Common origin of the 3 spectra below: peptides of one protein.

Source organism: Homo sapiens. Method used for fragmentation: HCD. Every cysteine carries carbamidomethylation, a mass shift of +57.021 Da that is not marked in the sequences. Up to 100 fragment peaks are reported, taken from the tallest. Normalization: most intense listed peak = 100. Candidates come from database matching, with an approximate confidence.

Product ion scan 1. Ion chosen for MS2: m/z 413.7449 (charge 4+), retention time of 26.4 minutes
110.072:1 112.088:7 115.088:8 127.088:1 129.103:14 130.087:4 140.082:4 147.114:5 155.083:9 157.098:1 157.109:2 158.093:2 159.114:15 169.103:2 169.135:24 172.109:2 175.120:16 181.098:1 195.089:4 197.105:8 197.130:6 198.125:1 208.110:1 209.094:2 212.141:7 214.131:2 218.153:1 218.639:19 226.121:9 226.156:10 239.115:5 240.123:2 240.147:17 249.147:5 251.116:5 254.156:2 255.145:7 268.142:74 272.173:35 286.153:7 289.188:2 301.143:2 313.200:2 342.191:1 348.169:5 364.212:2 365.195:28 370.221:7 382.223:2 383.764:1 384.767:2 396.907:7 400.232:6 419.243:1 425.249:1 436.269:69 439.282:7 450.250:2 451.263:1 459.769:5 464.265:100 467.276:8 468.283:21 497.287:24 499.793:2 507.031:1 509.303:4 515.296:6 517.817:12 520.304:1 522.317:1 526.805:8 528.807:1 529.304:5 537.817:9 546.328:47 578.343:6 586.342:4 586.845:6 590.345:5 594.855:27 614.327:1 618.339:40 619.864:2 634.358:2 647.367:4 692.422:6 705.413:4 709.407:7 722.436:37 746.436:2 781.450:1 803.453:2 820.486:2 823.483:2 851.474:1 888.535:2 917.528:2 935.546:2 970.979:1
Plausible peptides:
1. (pyro)-QRPVPGVGRPKPQPR: 0.99
Identified fragments: 112.088 R-NH3 immonium, 127.088 int(PG-CO), 129.103 int(GV-CO), 155.083 int(PG), 157.098 int(GV), 157.109 y1-H2O, 158.093 y1-NH3, 169.135 int(PV-CO), 175.120 y1, 197.130 int(PV), 198.125 int(PQ-CO), 214.131 int(GR), 226.121 int(PQ), 226.156 int(PK), 240.147 a2, 249.147 y4++, 251.116 b2-NH3, 255.145 y2-NH3, 268.142 b2, 272.173 y2, 313.200 int(VGR), 348.169 b3-NH3, 365.195 b3, 370.221 int(GVGR), 382.223 y3-H2O, 396.907 y11+++, 400.232 y3, 436.269 a4, 439.282 int(GRPK), 459.769 y8-NH3++, 464.265 b4, 467.276 int(PGVGR), 468.283 y8++, 497.287 y4, 509.303 y9-NH3++, 517.817 y9++, 537.817 y10-NH3++, 546.328 y10++, 578.343 b11++, 586.342 y11-NH3++, 586.845 y11-NH3++ 13C, 590.345 a6, 594.855 y11++, 618.339 b6, 705.413 y6-NH3, 722.436 y6

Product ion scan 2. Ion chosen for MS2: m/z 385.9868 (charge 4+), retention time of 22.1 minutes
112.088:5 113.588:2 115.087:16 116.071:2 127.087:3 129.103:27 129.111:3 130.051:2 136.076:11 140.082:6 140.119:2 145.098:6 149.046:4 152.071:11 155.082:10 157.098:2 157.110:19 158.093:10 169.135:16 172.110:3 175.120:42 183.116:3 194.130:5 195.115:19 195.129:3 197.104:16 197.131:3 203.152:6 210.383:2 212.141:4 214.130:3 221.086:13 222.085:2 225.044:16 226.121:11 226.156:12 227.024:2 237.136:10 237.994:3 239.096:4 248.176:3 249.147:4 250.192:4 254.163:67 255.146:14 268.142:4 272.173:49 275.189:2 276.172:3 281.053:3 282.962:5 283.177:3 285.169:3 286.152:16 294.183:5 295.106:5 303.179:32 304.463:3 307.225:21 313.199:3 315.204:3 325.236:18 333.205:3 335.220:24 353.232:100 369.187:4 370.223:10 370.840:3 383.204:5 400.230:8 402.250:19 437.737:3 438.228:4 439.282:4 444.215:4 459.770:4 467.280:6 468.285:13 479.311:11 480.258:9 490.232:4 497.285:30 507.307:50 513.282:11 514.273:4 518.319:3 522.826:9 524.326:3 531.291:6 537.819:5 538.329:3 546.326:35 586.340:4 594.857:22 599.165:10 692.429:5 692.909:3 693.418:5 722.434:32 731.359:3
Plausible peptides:
1. RPVPGVGRPKPQPR: 0.99
Identified fragments: 112.088 R-NH3 immonium, 127.087 int(PG-CO), 129.103 int(GV-CO), 155.082 int(PG), 157.098 int(GV), 157.110 y1-H2O, 158.093 y1-NH3, 169.135 int(PV-CO), 175.120 y1, 197.131 int(PV), 214.130 int(GR), 226.121 int(PQ), 226.156 int(PK), 237.136 b2-NH3, 249.147 y4++, 254.163 b2, 255.146 y2-NH3, 272.173 y2, 294.183 int(PVP), 313.199 y5++, 325.236 a3, 335.220 b3-H2O, 353.232 b3, 370.223 int(GVGR), 383.204 y3-NH3, 400.230 y3, 439.282 int(GRPK), 459.770 y8-NH3++, 468.285 y8++, 479.311 a5, 480.258 y4-NH3, 497.285 y4, 507.307 b5, 522.826 b10++, 537.819 y10-NH3++, 546.326 y10++, 586.340 y11-NH3++, 594.857 y11++, 692.909 y13++, 722.434 y6

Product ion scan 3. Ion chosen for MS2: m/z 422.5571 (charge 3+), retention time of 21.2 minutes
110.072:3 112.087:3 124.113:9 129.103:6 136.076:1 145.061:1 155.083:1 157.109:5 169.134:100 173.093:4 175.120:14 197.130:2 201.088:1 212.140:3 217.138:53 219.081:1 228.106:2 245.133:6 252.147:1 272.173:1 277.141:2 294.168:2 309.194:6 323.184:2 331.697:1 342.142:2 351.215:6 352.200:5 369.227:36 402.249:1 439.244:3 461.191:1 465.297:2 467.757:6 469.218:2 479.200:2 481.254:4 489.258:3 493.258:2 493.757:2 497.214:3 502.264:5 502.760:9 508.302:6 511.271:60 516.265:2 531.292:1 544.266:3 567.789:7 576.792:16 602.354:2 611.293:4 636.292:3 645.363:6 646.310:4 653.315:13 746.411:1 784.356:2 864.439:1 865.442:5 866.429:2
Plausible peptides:
1. IMSGGGTHRPPR: 0.99
Identified fragments: 110.072 H immonium, 112.087 R-NH3 immonium, 145.061 int(SG), 157.109 y1-H2O, 175.120 y1, 217.138 a2, 219.081 int(MS), 245.133 b2, 272.173 y2, 294.168 int(HR), 323.184 y5-NH3++, 331.697 y5++, 351.215 y3-H2O, 352.200 y3-NH3, 369.227 y3, 439.244 y8++, 467.757 y9++, 502.264 y10-H2O++, 502.760 y10-NH3++, 508.302 y4-NH3, 511.271 y10++, 567.789 y11-H2O++, 576.792 y11++, 645.363 y5-NH3, 746.411 y6-NH3

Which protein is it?
Unconventional myosin-If (MYO1F, O00160).

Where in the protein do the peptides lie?
IMSGGGTHRPPR (971-982), QRPVPGVGRPKPQPR (1026-1040), RPVPGVGRPKPQPR (1027-1040).

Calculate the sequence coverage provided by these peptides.
They cover 2% of the protein, 27 of its 1098 residues.